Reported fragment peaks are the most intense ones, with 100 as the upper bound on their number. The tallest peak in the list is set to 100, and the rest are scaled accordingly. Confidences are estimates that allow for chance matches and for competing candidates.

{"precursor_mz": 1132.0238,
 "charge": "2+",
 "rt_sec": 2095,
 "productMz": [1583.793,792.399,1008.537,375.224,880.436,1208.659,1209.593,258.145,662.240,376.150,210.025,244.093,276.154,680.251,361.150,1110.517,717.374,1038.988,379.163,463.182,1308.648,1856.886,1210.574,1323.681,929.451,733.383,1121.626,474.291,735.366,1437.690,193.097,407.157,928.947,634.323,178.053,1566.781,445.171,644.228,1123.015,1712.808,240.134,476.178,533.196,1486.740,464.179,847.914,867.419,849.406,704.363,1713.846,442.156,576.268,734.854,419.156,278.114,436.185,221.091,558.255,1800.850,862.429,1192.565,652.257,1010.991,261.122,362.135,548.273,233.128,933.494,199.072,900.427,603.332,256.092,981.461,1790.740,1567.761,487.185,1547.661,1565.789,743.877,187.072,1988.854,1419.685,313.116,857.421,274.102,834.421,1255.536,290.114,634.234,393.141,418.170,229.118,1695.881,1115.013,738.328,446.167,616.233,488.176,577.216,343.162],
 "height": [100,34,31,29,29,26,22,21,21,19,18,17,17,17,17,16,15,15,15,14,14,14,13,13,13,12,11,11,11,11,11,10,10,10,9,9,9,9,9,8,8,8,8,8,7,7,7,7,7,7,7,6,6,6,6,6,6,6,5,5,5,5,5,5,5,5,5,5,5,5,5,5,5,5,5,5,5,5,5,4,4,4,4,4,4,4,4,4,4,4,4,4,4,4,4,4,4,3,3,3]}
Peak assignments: 276.154 (y2 +EK), 375.224 (y3 +V), 474.291 (y4 +V), 603.332 (y5 +E), 717.374 (y6 +N), 880.436 (y7 +Y), 1008.537 (y8 +K), 1121.626 (y9 +I), 1208.659 (y10 +S), 1323.681 (y11 +D), 1486.740 (y12 +Y), 743.877 (y12(2+)), 1583.793 (y13 +P), 792.399 (y13(2+)), 1712.808 (y14 +E), 900.427 (y15(2+) +S), 1856.886 (y16 +G), 928.947 (y16(2+)), 1038.988 (y18(2+) +GY), 187.072 (b2 +AN[Deamidated]), 244.093 (b3 +G), 407.157 (b4 +Y), 464.179 (b5 +G), 680.251 (b7 +SE), 258.145 (y2-H2O), 862.429 (y7-H2O), 735.366 (y12-NH3(2+)), 1565.789 (y13-H2O), 1566.781 (y13-NH3), 847.914 (y14-H2O(2+)), 446.167 (b5-H2O), 533.196 (b6-H2O), 662.240 (b7-H2O), 379.163 (a4), 436.185 (a5), 652.257 (a7), 1123.015 (p-H2O(2+)), 193.097 (internal GY-CO), 221.091 (internal GY), 229.118 (internal EV), 233.128 (internal PY-CO), 256.092 (internal GSE-H2O), 261.122 (internal PY), 274.102 (internal GSE), 278.114 (internal YN), 343.162 (internal NEV), 376.150 (internal PYD), 393.141 (internal N[Deamidated]GYG), 463.182 (internal PYDS), 576.268 (internal PYDSI), 704.363 (internal PYDSIK), 929.451 (y16(2+) 13C)
Call: AN[Deamidated]GYGSEPYDSIKYNEVVEK
Estimated confidence: 98%
Mods: deamidation on N2; Formula: C100H147N23O37; Precursor error: +0.1 ppm; Backbone bonds with an ion: 17 of 19; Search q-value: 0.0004; Observed mass: 2262.033 Da; Order not shown by the fragments: A1-N2, E19-K20

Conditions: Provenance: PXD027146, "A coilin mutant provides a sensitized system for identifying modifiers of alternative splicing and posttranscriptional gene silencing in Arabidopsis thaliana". The sample comes from Arabidopsis thaliana. The sample: strain: Col-0; material: seedlings; time: 2 weeks old. Peptides were produced with trypsin as the protease. Acquired on Q Exactive with HCD.